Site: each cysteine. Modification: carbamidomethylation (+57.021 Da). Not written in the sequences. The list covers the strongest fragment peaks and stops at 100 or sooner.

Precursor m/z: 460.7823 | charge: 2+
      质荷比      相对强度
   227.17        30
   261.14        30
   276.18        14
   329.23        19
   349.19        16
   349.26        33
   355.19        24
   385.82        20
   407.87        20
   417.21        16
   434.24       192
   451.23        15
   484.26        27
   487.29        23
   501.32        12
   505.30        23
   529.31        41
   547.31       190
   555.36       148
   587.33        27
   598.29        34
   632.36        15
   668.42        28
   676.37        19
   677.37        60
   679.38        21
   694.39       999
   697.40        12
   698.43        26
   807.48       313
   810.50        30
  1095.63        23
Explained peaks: y4 (434.24), y5 (547.31), y6 (694.39), y7 (807.48), b2 (227.17), y4-NH3 (417.21), y5-H2O (529.31), y6-H2O (676.37), y6-NH3 (677.37)
Assignment: ILFLTGTR
Confidence: near certain, 99%
Modifications: none
Formula: C43H73N11O11
Theoretical neutral mass: 919.5491 Da
Precursor error: +1.0 ppm
Source protein: UDP-N-acetylglucosamine 2-epimerase (Hydrolysing) (SAMN05444388_103295, A0A1M5L391)
Species: Flavobacterium johnsoniae
Precursor neutral mass: 919.550 Da

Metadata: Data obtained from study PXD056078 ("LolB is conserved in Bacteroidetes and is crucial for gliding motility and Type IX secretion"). The specimen is from Flavobacterium johnsoniae. Outer membrane fractions of Flavobacterium johnsoniae wild type and lolA1 or lolB1 deletion strains grown in rich CYE medium were compared by label-free proteomics. The aim was to see which outer membrane proteins and lipoproteins, especially gliding and Type IX secretion components, depend on LolA1 and LolB1. The enzyme used for digestion was trypsin. Instrument used: timsTOF Pro.